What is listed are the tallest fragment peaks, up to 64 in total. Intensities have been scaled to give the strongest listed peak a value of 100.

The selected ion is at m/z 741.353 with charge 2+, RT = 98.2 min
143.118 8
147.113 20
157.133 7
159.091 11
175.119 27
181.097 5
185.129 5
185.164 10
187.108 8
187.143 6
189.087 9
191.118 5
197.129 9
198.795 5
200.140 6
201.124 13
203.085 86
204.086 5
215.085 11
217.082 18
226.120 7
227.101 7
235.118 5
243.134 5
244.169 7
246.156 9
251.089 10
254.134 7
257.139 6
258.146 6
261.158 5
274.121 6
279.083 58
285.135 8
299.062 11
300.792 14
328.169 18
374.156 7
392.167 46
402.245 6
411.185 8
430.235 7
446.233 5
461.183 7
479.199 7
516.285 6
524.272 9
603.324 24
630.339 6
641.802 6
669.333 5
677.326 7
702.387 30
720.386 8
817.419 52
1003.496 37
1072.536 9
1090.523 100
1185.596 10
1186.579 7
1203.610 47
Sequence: MM[Oxidation]LSWDVSNGVAR
Confidence: low
Lower-ranked matches: M[Oxidation]MLSWDVSNGVAR (low)
Localization is not certain.
Species: Rattus norvegicus; Measured neutral mass: 1480.691 Da
Fragment matches for the first candidate: 159.091 [imm W] | 175.119 [y1] | 187.108 [internal-VS] | 201.124 [internal-LS] | 215.085 [b2-CH4SO] | 246.156 [y2] | 251.089 [a2] | 274.121 [internal-SW] | 279.083 [b2] | 328.169 [b3-CH4SO] | 374.156 [b3-H2O] | 392.167 [b3] | 402.245 [y4] | 479.199 [b4] | 516.285 [y5] | 603.324 [y6] | 702.387 [y7] | 817.419 [y8] | 1003.496 [y9] | 1090.523 [y10] | 1185.596 [y11-H2O] | 1186.579 [y11-NH3] | 1203.610 [y11]

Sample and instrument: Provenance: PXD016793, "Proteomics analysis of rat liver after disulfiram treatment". The biological material was derived from Rattus norvegicus. Conditions of this sample: strain: Sprague-Dawley; material: liver; treatment: none (standard diet alone); dose: 0 mg/kg body weight; medium: standard diet; time: 12 weeks. Cleaved with trypsin. Note that the data were acquired on Q Exactive with HCD fragmentation.